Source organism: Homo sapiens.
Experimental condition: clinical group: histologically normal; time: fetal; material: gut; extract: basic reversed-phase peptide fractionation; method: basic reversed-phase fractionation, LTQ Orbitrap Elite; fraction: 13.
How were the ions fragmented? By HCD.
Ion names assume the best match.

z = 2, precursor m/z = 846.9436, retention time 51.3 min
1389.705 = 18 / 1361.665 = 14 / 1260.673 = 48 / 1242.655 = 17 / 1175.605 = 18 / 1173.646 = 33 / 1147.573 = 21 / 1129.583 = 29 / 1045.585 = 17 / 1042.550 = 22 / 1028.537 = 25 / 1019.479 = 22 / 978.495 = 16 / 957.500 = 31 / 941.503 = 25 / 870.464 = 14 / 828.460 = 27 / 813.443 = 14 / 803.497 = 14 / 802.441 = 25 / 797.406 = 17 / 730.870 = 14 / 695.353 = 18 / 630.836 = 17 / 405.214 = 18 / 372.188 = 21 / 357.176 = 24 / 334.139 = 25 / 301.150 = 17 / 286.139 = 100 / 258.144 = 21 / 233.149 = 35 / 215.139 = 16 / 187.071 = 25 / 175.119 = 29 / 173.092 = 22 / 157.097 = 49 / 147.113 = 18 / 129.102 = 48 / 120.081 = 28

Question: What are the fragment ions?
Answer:
233.149,y2
1045.585,y9
1173.646,y11
797.406,y15++
157.097,b2
286.139,b3
1019.479,b10
1147.573,b11
630.836,b12++
1389.705,b13
695.353,b13++
730.870,b14++
215.139,y2-H2O
1242.655,b12-H2O
129.102,a2
258.144,a3
173.092,int(AT)
187.071,int(GE)
334.139,int(GEF)
372.188,int(NKE)
120.081,imm. F

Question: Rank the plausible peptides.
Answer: VGEFSGANKEKLEATI (prob. 0.99)

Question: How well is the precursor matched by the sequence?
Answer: The m/z should be 846.9438 in theory, so the error is -0.2 ppm.

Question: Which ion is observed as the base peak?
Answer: m/z 286.139 is labelled b3, which refers to the first 3 residues (VGE), charge 1+.